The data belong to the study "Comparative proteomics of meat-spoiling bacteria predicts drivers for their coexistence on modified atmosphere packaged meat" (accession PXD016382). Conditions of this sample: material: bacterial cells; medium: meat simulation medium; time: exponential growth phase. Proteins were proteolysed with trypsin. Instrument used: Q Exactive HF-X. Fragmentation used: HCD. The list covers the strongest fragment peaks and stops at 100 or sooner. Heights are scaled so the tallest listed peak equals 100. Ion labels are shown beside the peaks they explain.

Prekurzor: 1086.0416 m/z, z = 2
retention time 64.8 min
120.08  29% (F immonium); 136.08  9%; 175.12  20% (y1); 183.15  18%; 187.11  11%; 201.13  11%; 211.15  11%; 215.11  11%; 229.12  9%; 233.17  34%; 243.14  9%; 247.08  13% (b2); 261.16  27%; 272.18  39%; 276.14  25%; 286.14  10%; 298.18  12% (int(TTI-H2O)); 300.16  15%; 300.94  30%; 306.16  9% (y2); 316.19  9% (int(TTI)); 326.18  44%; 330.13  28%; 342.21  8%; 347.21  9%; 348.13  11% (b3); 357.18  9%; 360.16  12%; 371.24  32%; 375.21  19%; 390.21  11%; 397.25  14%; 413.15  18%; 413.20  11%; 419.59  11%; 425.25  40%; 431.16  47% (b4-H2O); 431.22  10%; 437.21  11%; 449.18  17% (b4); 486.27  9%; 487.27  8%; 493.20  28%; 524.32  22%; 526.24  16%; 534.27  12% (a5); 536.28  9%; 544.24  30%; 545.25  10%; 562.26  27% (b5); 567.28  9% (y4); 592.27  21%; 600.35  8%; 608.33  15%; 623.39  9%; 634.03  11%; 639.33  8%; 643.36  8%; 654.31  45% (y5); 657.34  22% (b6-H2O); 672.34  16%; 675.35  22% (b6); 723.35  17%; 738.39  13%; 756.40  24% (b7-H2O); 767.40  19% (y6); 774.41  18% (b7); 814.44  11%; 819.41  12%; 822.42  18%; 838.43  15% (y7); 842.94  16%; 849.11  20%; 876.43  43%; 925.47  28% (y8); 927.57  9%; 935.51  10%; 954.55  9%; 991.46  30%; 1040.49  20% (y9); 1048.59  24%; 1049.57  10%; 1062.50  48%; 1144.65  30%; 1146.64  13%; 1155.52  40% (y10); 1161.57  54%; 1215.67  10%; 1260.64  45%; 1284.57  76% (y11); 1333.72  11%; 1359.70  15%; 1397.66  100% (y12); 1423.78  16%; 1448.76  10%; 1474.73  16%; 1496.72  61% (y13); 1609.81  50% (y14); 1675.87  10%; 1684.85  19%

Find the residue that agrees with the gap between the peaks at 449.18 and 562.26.
Delta = 113.08; match: leucine or isoleucine (L/I) (residue mass 113.08).

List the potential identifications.
1. MDTTILVIEDDSAISNFMR, very high

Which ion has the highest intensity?
Identity of m/z 1397.66: y12 - the last 12 residues (IEDDSAISNFMR), charge 1+.

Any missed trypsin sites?
It has none.

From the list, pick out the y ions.
y1, y2, y4, y5, y6, y7, y8, y9, y10, y11, y12, y13 and y14.

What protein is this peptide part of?
DNA-binding response regulator in two-component regulatory system with KdpD (kdpE, A0A2X0QFK5, Brochothrix thermosphacta), residues 1 to 19 (not unique: other genes encoding it, 1).